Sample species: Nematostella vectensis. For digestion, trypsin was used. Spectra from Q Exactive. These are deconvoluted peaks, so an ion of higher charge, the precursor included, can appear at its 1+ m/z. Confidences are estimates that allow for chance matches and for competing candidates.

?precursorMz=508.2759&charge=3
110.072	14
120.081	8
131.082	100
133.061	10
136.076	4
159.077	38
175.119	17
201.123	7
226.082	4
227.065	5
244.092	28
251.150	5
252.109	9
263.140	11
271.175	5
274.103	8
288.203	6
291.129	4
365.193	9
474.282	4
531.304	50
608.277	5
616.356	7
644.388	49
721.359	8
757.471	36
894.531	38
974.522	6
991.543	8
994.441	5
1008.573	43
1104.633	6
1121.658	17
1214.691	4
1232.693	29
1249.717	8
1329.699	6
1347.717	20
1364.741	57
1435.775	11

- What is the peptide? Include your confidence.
  SADQINHLIGWIR - secure

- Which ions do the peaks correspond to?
  110.07,imm. H
131.08,a2
159.08,b2
175.12,y1
244.09,int DQ
251.15,int HL
252.11,int NH
271.18,y2-NH3
274.10,b3
288.20,y2
365.19,int INH
474.28,y3
531.30,y4
644.39,y5
757.47,y6
894.53,y7
991.54,y8-NH3
1008.57,y8
1104.63,y9-NH3
1121.66,y9
1232.69,y10-NH3
1249.72,y10
1347.72,y11-NH3
1364.74,y11
1435.78,y12

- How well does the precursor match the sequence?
  The calculated m/z equals 508.2757; accordingly, the error equals +0.4 ppm.

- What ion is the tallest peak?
  The ion a2 accounts for m/z 131.082: the first 2 residues (SA), charge 1+, minus CO.